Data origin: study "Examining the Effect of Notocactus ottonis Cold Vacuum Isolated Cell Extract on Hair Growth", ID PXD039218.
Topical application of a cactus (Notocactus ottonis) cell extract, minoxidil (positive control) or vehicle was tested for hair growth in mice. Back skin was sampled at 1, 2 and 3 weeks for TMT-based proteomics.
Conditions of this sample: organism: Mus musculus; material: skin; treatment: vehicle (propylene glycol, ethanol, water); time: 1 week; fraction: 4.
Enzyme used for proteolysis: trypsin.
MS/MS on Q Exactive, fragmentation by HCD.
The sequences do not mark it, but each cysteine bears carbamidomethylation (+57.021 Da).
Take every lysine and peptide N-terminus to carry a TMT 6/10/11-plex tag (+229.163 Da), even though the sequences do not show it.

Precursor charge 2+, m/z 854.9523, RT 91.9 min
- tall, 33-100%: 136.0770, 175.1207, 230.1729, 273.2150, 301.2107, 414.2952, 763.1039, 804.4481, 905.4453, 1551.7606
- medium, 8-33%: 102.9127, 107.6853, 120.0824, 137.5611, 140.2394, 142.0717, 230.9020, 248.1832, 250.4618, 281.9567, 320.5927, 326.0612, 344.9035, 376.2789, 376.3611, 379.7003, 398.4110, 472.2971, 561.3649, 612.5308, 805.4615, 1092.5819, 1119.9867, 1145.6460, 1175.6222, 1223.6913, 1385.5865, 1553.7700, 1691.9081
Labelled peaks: 175.1207 -> y1 +R | 905.4453 -> y7 | 301.2107 -> b1 +A | 414.2952 -> b2 +L | 561.3649 -> b3 +F | 804.4481 -> b6 +AGD | 1175.6222 -> b9 +IEE | 273.2150 -> a1 | 120.0824 -> imm(F) | 230.1729 -> whole tag
Candidates: {"ALFAGDIEEMVER": 0.99}
Modified residues: only the fixed ones | Formula: C72[13C]4H122N17[15N]O24S | Explained intensity: 47% | Order taken from the database: A4-D6, I7-E9, M10-E12